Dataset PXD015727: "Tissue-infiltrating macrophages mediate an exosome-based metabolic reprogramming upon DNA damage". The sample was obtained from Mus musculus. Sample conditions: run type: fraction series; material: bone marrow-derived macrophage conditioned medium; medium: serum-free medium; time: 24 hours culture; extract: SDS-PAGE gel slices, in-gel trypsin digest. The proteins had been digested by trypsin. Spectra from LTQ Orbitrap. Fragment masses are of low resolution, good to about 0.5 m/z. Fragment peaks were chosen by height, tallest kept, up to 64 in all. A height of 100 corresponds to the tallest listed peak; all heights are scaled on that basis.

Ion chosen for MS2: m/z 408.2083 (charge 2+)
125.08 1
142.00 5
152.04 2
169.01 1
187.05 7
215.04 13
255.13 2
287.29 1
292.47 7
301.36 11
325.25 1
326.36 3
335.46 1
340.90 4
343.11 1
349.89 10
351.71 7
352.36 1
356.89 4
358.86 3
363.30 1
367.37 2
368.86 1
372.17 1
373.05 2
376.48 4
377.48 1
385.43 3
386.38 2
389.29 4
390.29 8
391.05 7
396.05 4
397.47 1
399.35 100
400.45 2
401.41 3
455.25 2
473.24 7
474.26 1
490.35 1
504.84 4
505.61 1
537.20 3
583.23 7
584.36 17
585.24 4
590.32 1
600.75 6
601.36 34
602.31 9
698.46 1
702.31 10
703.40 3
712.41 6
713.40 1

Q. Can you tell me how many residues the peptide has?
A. The peptide is 7 residues long.

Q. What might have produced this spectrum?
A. LTQM(ox)AHV
P(correct): 99%

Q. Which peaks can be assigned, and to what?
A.
255.13: y2 +HV
601.36: y5 +QM(ox)A
301.36: y5(2+)
702.31: y6 +T
351.71: y6(2+)
215.04: b2 +LT
349.89: b6(2+)
583.23: y5-18
584.36: y5-17
187.05: a2
399.35: precursor-18(2+)
585.24: y5-17 isotope
602.31: y5 isotope
703.40: y6 isotope

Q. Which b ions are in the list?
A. b2 and b6.